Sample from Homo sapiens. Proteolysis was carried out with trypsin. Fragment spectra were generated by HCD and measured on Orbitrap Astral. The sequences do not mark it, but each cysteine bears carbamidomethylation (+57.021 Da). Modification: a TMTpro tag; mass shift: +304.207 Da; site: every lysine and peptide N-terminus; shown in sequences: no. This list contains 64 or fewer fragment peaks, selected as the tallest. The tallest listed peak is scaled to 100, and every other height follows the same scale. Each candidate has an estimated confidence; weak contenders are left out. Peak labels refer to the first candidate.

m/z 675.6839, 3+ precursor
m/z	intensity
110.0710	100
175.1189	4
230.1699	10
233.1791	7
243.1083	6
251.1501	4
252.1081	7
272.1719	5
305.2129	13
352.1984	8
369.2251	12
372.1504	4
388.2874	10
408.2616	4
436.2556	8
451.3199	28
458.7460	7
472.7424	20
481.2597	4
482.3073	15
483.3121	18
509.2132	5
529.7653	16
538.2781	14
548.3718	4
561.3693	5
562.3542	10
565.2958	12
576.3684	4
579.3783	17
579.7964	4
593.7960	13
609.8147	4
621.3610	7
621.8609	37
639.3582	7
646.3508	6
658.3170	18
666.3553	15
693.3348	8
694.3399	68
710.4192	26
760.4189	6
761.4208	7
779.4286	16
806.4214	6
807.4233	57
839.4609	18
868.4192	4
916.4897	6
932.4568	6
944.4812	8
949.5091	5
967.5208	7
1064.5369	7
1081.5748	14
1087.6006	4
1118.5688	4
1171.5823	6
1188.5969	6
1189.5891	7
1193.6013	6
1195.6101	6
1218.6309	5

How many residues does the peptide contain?
It contains 11 residues.

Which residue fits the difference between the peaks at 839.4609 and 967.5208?
The two peaks differ by 128.0599; this matches glutamine (Q), residue mass 128.0586.

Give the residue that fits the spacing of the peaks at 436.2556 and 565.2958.
The peaks are 129.0402 apart, matching glutamate (E) with residue mass 129.0426.

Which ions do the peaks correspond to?
451.3199,y1+ +K
579.3783,y2+ +Q
710.4192,y3+ +M
839.4609,y4+ +E
967.5208,y5+ +Q
1218.6309,y7+ +HN
609.8147,y7++
666.3553,y8++ +L
436.2556,b1+ +M
565.2958,b2+ +E
694.3399,b3+ +E
807.4233,b4+ +L
944.4812,b5+ +H
472.7424,b5++
529.7653,b6++ +N
593.7960,b7++ +Q
658.3170,b8++ +E
561.3693,y2-H2O+
562.3542,y2-NH3+
949.5091,y5-H2O+
1064.5369,y6-NH3+
408.2616,a1+
779.4286,a4+
916.4897,a5+
243.1083,int NQ
251.1501,int LH
252.1081,int HN
372.1504,int NQE
509.2132,int HNQE
110.0710,imm(H)
305.2129,tag ion

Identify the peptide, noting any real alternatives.
  MEELHNQEMQK, very strong

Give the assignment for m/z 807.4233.
m/z 807.4233 is identified as b4+, representing the first 4 residues (MEEL), charge 1+.

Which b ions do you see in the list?
b1, b2, b3, b4, b5, b6, b7 and b8.

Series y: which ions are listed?
y1, y2, y3, y4, y5, y7 and y8.

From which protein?
Splicing factor, proline- and glutamine-rich (SFPQ, P23246), residues 549 to 559.